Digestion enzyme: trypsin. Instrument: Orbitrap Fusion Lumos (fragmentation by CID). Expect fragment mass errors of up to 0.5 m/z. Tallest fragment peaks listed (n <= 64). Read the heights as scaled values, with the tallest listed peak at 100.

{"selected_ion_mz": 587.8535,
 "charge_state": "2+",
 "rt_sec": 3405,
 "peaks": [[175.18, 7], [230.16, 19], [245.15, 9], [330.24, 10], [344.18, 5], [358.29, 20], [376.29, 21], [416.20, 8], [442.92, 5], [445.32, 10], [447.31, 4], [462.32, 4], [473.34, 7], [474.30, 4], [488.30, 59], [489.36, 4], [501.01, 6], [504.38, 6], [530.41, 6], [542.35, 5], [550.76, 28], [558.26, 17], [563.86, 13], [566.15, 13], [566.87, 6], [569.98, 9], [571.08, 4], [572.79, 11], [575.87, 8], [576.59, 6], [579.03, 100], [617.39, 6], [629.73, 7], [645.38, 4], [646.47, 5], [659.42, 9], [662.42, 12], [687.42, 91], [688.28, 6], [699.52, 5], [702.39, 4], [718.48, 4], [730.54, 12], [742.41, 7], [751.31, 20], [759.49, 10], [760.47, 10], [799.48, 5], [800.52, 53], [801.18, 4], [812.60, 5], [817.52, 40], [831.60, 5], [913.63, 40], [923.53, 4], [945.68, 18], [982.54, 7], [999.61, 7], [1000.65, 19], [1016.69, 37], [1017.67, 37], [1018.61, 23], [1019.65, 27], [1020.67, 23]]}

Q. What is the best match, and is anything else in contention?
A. [TMT6plex]-QSLEIISR (very high)

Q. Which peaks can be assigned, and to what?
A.
m/z 175.18: y(1)
m/z 245.15: y(2)-NH3
m/z 330.24: a(1)
m/z 358.29: b(1)
m/z 445.32: b(2)
m/z 488.30: y(4)
m/z 489.36: y(4) isotope
m/z 530.41: a(3)
m/z 558.26: b(3)
m/z 579.03: precursor-H2O++
m/z 617.39: y(5)
m/z 659.42: a(4)
m/z 687.42: b(4)
m/z 688.28: b(4) isotope
m/z 730.54: y(6)
m/z 799.48: y(7)-H2O
m/z 800.52: b(5)
m/z 817.52: y(7)
m/z 913.63: b(6)
m/z 982.54: b(7)-H2O
m/z 1000.65: b(7)

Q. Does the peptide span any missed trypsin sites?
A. No, none.